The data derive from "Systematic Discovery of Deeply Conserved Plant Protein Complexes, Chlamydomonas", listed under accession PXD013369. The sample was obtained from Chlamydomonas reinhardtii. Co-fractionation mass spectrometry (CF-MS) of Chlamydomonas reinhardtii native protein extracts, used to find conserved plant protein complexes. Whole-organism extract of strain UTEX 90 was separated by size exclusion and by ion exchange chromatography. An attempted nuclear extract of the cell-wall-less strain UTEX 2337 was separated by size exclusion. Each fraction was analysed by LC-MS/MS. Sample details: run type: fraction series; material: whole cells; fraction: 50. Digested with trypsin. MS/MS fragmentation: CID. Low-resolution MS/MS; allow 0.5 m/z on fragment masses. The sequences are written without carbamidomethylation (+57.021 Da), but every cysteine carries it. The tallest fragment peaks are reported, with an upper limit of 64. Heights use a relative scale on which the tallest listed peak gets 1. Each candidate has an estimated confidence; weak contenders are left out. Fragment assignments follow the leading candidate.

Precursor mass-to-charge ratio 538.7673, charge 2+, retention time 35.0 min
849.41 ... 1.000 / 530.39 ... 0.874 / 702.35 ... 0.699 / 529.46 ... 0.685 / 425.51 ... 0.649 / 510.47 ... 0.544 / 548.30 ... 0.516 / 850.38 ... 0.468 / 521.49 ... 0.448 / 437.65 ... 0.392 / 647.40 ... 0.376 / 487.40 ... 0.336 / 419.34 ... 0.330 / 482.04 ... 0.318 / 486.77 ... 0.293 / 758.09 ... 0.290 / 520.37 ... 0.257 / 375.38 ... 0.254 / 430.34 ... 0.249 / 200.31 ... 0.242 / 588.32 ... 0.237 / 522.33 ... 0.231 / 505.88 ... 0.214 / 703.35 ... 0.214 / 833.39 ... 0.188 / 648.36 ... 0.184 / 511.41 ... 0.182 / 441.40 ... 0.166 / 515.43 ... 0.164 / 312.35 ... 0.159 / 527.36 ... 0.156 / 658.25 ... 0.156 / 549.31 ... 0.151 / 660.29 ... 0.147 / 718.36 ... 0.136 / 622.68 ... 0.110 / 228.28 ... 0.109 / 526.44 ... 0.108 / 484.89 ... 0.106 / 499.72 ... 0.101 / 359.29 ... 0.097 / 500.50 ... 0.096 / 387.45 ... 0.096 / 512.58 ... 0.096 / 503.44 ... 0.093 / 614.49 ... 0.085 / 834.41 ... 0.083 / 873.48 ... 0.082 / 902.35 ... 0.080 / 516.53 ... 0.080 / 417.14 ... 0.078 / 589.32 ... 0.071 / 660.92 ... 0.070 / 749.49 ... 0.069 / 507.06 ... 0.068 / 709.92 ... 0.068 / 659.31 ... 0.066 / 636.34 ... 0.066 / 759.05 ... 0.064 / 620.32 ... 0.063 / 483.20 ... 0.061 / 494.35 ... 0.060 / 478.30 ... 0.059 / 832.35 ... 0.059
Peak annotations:
200.31: a2
228.28: b2
312.35: y2
375.38: b3
425.51: y6²⁺
441.40: y3
482.04: y7²⁺
529.46: p-H2O²⁺
588.32: y4
589.32: y4 isotope
636.34: b5
702.35: y5
703.35: y5 isotope
832.35: y6-NH3
849.41: y6
850.38: y6 isotope
902.35: b7
Possible identities:
- NLFNFEHR - 99%
Chemical formula: C49H69N15O13
Theoretical neutral mass: 1075.5199 Da
Mass error: +0.1 ppm
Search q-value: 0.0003
Neutral mass: 1075.520 Da